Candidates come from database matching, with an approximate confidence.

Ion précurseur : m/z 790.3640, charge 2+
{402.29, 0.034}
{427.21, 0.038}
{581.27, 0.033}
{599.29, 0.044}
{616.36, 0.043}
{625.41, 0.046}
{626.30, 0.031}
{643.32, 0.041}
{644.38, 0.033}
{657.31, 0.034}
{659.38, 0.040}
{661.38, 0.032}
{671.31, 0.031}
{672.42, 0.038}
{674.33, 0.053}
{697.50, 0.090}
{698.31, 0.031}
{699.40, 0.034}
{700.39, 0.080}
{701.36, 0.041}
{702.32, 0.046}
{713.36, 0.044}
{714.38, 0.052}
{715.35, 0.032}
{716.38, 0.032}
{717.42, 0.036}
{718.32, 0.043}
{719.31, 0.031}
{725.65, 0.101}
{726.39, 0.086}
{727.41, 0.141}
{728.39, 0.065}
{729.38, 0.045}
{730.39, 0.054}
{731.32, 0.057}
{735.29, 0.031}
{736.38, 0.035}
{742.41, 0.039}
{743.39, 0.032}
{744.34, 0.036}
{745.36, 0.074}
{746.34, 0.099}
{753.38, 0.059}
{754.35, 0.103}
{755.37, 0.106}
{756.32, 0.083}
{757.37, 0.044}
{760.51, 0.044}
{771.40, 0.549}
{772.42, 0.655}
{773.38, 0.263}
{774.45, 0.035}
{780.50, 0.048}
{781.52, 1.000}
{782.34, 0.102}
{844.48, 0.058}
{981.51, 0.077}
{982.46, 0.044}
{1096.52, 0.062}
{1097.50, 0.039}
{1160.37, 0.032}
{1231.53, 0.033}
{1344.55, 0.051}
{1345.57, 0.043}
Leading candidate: EGPAEDHANQEAIAK
Certainty: near certain
Alternative assignments: none found
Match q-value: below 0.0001
Peak annotations: parent-H2O^2 (781.52); y7-H2O (755.37); y14^2 (725.65); y13^2 (697.50); y9 (981.51); y10 (1096.52); y8 (844.48); b13-H2O (1344.55); y9+i (982.46); b6 (599.29); b7-H2O (718.32); y6 (659.38); y10+i (1097.50); b7 (736.38); y4 (402.29); b12-H2O (1231.53); b6-H2O (581.27); b11-H2O (1160.37)

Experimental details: Proteins were subjected to digestion with trypsin. MS instrument: LTQ Orbitrap Velos. Fragment tolerance: 0.5 m/z.